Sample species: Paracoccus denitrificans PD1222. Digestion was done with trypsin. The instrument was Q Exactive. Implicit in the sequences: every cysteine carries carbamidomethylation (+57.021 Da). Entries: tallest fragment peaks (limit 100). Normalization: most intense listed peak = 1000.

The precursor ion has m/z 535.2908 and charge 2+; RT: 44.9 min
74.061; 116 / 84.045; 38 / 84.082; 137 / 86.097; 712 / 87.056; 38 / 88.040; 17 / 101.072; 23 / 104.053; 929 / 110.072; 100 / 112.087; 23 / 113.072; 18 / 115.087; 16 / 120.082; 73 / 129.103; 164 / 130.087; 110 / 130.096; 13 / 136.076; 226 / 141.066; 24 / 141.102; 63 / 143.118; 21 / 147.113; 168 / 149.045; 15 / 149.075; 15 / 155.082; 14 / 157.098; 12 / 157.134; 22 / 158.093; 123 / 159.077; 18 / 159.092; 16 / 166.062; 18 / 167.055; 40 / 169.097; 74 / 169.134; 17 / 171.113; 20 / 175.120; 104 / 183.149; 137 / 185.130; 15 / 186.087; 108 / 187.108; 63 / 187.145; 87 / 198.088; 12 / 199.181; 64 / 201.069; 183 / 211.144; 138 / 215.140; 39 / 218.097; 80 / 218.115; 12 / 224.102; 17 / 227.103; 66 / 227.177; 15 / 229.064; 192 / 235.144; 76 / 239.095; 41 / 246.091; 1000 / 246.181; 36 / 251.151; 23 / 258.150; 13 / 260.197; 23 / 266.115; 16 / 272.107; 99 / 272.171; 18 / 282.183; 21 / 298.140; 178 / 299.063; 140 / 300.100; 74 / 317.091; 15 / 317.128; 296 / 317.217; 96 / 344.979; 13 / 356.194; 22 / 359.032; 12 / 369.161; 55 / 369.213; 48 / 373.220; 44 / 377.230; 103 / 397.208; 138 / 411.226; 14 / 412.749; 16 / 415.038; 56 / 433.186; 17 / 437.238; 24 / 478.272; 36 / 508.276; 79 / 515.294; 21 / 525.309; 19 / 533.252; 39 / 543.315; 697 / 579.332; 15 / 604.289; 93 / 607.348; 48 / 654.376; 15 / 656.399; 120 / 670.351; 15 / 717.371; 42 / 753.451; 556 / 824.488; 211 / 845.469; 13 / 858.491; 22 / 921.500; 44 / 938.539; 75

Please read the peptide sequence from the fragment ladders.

A neutral mass of 1068.567 Da follows from the precursor at m/z 535.2908 with charge 2+.

For the y series, read from the C-terminus and start from water plus a proton (19.018):
y1 147.113: +128.095 = K
y2 246.181: +99.068 = V
y3 317.217: +71.036 = A
y5 543.315: +226.098 = possibly E + P
y6 656.399: +113.084 = L/I
y7 753.451: +97.052 = P
y8 824.488: +71.037 = A
y9 938.539: +114.051 = N
Last y ion to MH+: 131.04 = M

For the b series, read from the N-terminus and start from a proton (1.007):
b2 246.091: +245.084 = possibly M + N
b3 317.128: +71.037 = A

The steps fix MNAPL[gap 226.098]AVK, where a mass stands for residues that they leave open. L = Leu or Ile.

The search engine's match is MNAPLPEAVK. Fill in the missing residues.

226.098 Da is PE, whose residues add up to 226.095.
Peptide mass: 1068.564 Da (calculated).

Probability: 0.99
Peak identities:
imm(E-H2O)	84.045
imm(K-NH3)	84.082
imm(L/I)	86.097
imm(N)	87.056
imm(M)	104.053
y1-H2O	129.103
y1-NH3	130.087
int(AP-CO)	141.102
int(AV-CO)	143.118
y1	147.113
int(NA-CO)	158.093
int(AP)	169.097
int(AV)	171.113
int(PL-CO)	183.149
int(NA)	186.087
int(PL)	211.144
a2	218.097
int(PE)	227.103
b2-NH3	229.064
b2	246.091
y2	246.181
int(APL)	282.183
int(PEA)	298.140
b3-NH3	300.100
b3	317.128
y3	317.217
y7++	377.230
int(PEAV)	397.208
int(LPEA)	411.226
y8++	412.749
int(PLPE)	437.238
int(PLPEA)	508.276
y5-H2O	525.309
y5	543.315
int(PLPEAV)	607.348
y6	656.399
y7	753.451
y8	824.488
y9-NH3	921.500
y9	938.539